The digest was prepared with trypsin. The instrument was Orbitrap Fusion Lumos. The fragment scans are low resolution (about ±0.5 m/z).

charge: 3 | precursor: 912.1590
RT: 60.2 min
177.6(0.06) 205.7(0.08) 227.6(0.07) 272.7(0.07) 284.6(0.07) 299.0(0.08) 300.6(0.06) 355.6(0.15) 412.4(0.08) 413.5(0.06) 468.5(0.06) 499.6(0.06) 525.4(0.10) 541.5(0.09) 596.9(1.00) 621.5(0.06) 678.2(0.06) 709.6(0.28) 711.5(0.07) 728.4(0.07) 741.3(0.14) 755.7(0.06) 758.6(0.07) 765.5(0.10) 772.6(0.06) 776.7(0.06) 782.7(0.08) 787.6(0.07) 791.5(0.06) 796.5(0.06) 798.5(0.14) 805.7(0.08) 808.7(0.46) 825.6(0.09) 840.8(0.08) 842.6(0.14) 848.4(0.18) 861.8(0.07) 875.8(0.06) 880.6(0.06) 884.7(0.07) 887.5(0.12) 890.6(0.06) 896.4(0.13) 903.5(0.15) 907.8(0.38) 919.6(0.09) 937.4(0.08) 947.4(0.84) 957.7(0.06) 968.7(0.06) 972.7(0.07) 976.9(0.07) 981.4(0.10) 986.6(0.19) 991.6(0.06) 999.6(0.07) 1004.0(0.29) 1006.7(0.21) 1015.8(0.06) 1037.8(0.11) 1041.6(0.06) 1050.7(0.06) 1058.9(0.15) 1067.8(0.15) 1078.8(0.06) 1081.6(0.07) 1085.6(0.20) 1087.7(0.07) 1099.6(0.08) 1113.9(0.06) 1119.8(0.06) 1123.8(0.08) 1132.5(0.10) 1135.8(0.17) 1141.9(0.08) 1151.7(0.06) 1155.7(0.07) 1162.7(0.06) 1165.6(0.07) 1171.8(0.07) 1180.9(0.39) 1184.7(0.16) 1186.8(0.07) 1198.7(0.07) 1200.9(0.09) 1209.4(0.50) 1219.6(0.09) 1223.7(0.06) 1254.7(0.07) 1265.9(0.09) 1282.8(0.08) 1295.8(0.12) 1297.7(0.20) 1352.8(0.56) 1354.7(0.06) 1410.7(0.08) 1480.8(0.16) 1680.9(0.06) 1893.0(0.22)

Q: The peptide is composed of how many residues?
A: Peptide length = 26 residues.

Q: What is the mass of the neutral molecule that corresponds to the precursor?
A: The calculation (m/z − 1.00728) × 3 returns 2733.455 Da.

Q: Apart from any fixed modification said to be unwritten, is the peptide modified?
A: The answer is yes: carbamidomethylation on C15.

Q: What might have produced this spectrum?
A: {"GFLGPEQLPDSLKGC[Carbamidomethyl]EVVVIPAGVPR": "confident"}

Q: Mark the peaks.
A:
299.0,y6++
355.6,y7++
709.6,y7
741.3,y14++
808.7,y8
825.6,b8-NH3
842.6,b8
907.8,y9
947.4,y18++
1004.0,y19++
1006.7,y10
1058.9,y20-H2O++
1067.8,y20++
1132.5,y21++
1135.8,y11
1180.9,y22++
1209.4,y23++
1254.7,b12
1265.9,y24++
1295.8,y12
1352.8,y13
1480.8,y14
1680.9,y16
1893.0,y18